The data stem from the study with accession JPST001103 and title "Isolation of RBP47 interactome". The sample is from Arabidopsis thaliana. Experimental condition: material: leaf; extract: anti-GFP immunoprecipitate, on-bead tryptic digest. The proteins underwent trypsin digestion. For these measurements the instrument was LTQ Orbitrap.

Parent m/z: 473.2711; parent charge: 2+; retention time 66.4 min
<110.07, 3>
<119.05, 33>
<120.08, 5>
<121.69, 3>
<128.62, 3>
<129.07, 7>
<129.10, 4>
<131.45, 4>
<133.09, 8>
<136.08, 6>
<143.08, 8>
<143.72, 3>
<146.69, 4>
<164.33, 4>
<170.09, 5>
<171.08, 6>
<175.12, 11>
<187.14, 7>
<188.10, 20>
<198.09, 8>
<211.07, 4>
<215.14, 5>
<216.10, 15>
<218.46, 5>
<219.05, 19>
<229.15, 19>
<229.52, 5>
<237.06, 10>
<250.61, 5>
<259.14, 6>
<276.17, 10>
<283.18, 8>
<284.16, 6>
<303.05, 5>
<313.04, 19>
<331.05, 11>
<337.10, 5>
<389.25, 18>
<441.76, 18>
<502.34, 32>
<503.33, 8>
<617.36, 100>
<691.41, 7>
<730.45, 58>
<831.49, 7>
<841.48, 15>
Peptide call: NTIDLLTR
Confidence in the match: confident, 99%
Intensity explained: 52%; Cleavages seen: 7 of 7; Observed mass: 944.528 Da
Fragment matches:
175.12 → y1
276.17 → y2
389.25 → y3
502.34 → y4
617.36 → y5
730.45 → y6
831.49 → y7
216.10 → b2
259.14 → y2-NH3
198.09 → b2-H2O
188.10 → a2
187.14 → internal TI-CO
215.14 → internal TI